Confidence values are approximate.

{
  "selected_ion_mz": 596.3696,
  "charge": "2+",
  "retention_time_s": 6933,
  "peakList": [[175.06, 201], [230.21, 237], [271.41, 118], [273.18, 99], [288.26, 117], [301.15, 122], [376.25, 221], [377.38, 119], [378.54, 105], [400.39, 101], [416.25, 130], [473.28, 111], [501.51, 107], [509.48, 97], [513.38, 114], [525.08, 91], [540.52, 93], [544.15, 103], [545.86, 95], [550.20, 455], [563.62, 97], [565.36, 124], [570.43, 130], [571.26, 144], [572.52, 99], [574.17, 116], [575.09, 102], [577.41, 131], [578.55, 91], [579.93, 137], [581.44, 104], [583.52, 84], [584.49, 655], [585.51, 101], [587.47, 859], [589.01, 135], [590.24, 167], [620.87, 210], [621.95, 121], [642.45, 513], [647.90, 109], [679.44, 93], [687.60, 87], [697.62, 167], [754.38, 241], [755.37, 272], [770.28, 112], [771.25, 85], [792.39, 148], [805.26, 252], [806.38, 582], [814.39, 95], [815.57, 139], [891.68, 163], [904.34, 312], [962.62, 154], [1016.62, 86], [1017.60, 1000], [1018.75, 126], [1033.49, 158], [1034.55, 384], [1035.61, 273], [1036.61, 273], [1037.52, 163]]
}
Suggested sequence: (+229.16)-AVLEYVLR (very high)
Modifications: a TMT 6/10/11-plex tag on the N-terminus
Molecular formula: C53[13C]4H95N12[15N]O14
Calculated monoisotopic mass: 1190.7226 Da
Cleavages seen: 7 of 7
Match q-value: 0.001
Protein: Ubiquitin fusion degradation protein 1 (PAPYR_2123, A0ABQ8UQW0)
Measured neutral mass: 1190.725 Da
Order not fixed by the main ion series: none
Matched peaks: 175.06 -> y1, 273.18 -> a1, 288.26 -> y2, 301.15 -> b1, 400.39 -> b2, 513.38 -> b3, 550.20 -> y4, 587.47 -> p-H2O²⁺, 642.45 -> b4, 679.44 -> y5, 792.39 -> y6, 805.26 -> b5, 904.34 -> b6, 1017.60 -> b7, 1018.75 -> b7 isotope

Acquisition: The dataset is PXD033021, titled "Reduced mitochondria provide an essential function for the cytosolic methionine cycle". The material is from Paratrimastix pyriformis. Sample details: material: cells; tmt channels: differential centrifugation subcellular fractions (LOPIT). Digestion: trypsin. Fragmentation was carried out by CID, with Orbitrap Fusion as the instrument. The fragment scans are low resolution (about ±0.5 m/z).